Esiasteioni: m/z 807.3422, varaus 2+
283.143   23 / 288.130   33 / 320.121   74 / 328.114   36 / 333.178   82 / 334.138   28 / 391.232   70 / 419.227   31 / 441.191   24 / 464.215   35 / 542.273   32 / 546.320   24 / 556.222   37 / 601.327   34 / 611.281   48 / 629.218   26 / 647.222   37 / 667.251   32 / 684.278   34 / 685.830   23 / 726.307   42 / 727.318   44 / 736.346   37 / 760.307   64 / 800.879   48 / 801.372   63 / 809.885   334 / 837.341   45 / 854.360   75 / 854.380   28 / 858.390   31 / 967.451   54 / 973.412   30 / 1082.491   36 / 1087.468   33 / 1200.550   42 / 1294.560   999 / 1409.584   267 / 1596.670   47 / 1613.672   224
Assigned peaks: {"y3 +ADK": 333.18, "y4 +M": 464.22, "y5 +F": 611.28, "y6 +D": 726.31, "y7 +Q": 854.38, "y8 +I": 967.45, "y9 +D": 1082.49, "y11 +PD": 1294.56, "y12 +D": 1409.58, "b3 +GFD": 320.12, "b6 +PDD": 647.22, "b7 +I": 760.31, "y7-NH3": 837.34, "b6-H2O": 629.22, "precursor": 1613.67, "int. DPD": 328.11, "int. PDDIQD": 684.28}
Top candidate: GFDPDDIQDFMADK
Estimated confidence: 99%
Molecular formula: C70H100N16O26S
Precursor mass error: -1.0 ppm
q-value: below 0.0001
Protein match: SAGA complex/NuA4 acetyltransferase complex subunit TRA1 (TRA1, P38811)
Taxon: Saccharomyces cerevisiae
Precursor neutral mass: 1612.670 Da

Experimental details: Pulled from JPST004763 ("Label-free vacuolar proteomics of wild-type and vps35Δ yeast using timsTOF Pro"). The sample was sourced from Saccharomyces cerevisiae. Conditions of this sample: strain: BY4741; material: isolated vacuoles; genotype: vps35 deletion; time: stationary phase. Proteolysis was carried out with trypsin. Spectrometer: timsTOF Pro.